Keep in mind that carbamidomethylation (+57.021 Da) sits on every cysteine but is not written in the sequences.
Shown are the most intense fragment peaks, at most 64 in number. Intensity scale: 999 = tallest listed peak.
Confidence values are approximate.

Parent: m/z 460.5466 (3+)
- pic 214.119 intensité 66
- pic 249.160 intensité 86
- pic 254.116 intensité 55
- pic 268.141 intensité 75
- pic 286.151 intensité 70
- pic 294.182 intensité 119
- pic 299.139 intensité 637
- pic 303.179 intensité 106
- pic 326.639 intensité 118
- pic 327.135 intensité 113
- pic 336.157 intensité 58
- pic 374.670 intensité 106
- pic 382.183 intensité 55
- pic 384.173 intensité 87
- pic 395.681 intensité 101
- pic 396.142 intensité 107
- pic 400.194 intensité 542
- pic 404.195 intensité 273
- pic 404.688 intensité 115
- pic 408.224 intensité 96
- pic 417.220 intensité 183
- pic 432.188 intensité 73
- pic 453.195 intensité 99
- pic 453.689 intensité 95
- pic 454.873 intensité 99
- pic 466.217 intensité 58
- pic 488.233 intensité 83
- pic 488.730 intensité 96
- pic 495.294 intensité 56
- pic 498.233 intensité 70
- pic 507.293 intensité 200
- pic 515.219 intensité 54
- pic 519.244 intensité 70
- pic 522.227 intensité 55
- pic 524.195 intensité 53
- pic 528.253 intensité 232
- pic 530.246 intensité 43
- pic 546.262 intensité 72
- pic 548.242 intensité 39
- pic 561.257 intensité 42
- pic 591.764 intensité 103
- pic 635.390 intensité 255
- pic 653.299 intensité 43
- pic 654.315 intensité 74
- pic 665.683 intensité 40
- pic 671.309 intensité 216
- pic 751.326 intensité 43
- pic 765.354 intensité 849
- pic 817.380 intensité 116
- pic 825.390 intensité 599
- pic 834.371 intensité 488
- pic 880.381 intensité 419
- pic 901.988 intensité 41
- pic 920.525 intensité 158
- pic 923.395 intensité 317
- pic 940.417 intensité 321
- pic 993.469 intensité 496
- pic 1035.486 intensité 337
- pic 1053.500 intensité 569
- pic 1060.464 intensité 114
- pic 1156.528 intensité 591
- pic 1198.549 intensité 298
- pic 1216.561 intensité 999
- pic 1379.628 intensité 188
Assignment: YYLDLKENQR plus a calcium ion in place of two protons (+37.947 Da), site not determined, 90%
Neutral mass: 1378.618 Da
Ion assignments:
- pic 214.119 intensité 66 <unknown>
- pic 249.160 intensité 86 <unknown>
- pic 254.116 intensité 55 <unknown>
- pic 268.141 intensité 75 <unknown>
- pic 286.151 intensité 70 <y(2)-NH3>
- pic 294.182 intensité 119 <unknown>
- pic 299.139 intensité 637 <a(2)>
- pic 303.179 intensité 106 <y(2)>
- pic 326.639 intensité 118 <unknown>
- pic 327.135 intensité 113 <b(2)>
- pic 336.157 intensité 58 <unknown>
- pic 374.670 intensité 106 <unknown>
- pic 382.183 intensité 55 <unknown>
- pic 384.173 intensité 87 <unknown>
- pic 395.681 intensité 101 <unknown>
- pic 396.142 intensité 107 <unknown>
- pic 400.194 intensité 542 <y(3)-NH3>
- pic 404.195 intensité 273 <unknown>
- pic 404.688 intensité 115 <unknown>
- pic 408.224 intensité 96 <unknown>
- pic 417.220 intensité 183 <y(3)>
- pic 432.188 intensité 73 <unknown>
- pic 453.195 intensité 99 <unknown>
- pic 453.689 intensité 95 <unknown>
- pic 454.873 intensité 99 <precursor-NH3³⁺>
- pic 466.217 intensité 58 <unknown>
- pic 488.233 intensité 83 <unknown>
- pic 488.730 intensité 96 <unknown>
- pic 495.294 intensité 56 <unknown>
- pic 498.233 intensité 70 <unknown>
- pic 507.293 intensité 200 <unknown>
- pic 515.219 intensité 54 <unknown>
- pic 519.244 intensité 70 <unknown>
- pic 522.227 intensité 55 <unknown>
- pic 524.195 intensité 53 <unknown>
- pic 528.253 intensité 232 <y(4)-H2O>
- pic 530.246 intensité 43 <unknown>
- pic 546.262 intensité 72 <y(4)>
- pic 548.242 intensité 39 <unknown>
- pic 561.257 intensité 42 <unknown>
- pic 591.764 intensité 103 <unknown>
- pic 635.390 intensité 255 <unknown>
- pic 653.299 intensité 43 <unknown>
- pic 654.315 intensité 74 <unknown>
- pic 665.683 intensité 40 <unknown>
- pic 671.309 intensité 216 <unknown>
- pic 751.326 intensité 43 <unknown>
- pic 765.354 intensité 849 <unknown>
- pic 817.380 intensité 116 <unknown>
- pic 825.390 intensité 599 <unknown>
- pic 834.371 intensité 488 <b(6)>
- pic 880.381 intensité 419 <unknown>
- pic 901.988 intensité 41 <unknown>
- pic 920.525 intensité 158 <unknown>
- pic 923.395 intensité 317 <y(7)-NH3>
- pic 940.417 intensité 321 <y(7)>
- pic 993.469 intensité 496 <unknown>
- pic 1035.486 intensité 337 <y(8)-H2O>
- pic 1053.500 intensité 569 <y(8)>
- pic 1060.464 intensité 114 <unknown>
- pic 1156.528 intensité 591 <unknown>
- pic 1198.549 intensité 298 <y(9)-H2O>
- pic 1216.561 intensité 999 <y(9)>
- pic 1379.628 intensité 188 <precursor>

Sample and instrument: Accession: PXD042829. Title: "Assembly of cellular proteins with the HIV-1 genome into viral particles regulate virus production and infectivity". Taxon: Homo sapiens. Sample details: strain: Jurkat Flp-In T-REx; material: GFP-trap immunoprecipitate from cell lysate. The digesting enzyme was trypsin. The instrument used was Q Exactive. These are deconvoluted peaks, so an ion of higher charge, the precursor included, can appear at its 1+ m/z.